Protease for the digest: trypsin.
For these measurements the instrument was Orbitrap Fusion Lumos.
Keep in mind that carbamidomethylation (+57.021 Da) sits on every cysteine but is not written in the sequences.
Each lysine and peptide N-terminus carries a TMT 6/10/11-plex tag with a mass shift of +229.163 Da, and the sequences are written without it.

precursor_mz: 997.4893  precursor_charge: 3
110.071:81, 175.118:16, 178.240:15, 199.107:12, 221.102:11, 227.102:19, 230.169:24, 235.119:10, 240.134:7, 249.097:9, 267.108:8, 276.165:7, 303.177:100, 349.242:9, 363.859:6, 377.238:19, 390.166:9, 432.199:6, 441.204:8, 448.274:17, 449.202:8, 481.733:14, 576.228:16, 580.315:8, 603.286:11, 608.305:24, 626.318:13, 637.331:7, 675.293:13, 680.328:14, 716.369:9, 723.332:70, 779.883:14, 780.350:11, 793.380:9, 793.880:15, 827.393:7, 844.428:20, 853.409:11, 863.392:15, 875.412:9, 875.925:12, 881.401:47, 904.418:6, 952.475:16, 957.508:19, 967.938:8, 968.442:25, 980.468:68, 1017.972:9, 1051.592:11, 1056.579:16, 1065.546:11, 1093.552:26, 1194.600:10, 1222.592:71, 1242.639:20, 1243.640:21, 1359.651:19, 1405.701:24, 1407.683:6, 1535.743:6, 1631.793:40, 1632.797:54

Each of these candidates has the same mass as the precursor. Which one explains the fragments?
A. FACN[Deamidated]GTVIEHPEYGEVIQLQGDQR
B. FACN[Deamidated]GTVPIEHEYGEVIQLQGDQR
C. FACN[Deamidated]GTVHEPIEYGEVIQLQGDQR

A (FACN[Deamidated]GTVIEHPEYGEVIQLQGDQR).

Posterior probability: 0.99
Identified fragments:
m/z 110.071: imm(H)
m/z 175.118: y1
m/z 199.107: internal PE-CO
m/z 227.102: internal PE
m/z 230.169: cleaved tag
m/z 235.119: internal HP
m/z 249.097: internal EH-H2O
m/z 267.108: internal EH
m/z 303.177: y2
m/z 349.242: a1
m/z 377.238: b1
m/z 390.166: internal PEY
m/z 448.274: b2
m/z 449.202: internal YGEV
m/z 576.228: internal PEYGE
m/z 580.315: a3
m/z 603.286: y5
m/z 608.305: b3
m/z 675.293: internal PEYGEV
m/z 680.328: b10^2
m/z 716.369: y6
m/z 723.332: b4
m/z 780.350: b5
m/z 793.380: b12^2
m/z 793.880: b12^2 iso1
m/z 827.393: y7-NH3
m/z 844.428: y7
m/z 853.409: a6
m/z 863.392: b6-H2O
m/z 875.925: y15-H2O^2
m/z 881.401: b6
m/z 952.475: a7
m/z 957.508: y8
m/z 967.938: b15^2
m/z 980.468: b7
m/z 1056.579: y9
m/z 1093.552: b8
m/z 1194.600: b19^2
m/z 1222.592: b9
m/z 1242.639: y11
m/z 1243.640: y11 iso1
m/z 1359.651: b10
m/z 1405.701: y12
m/z 1631.793: y14
m/z 1632.797: y14 iso1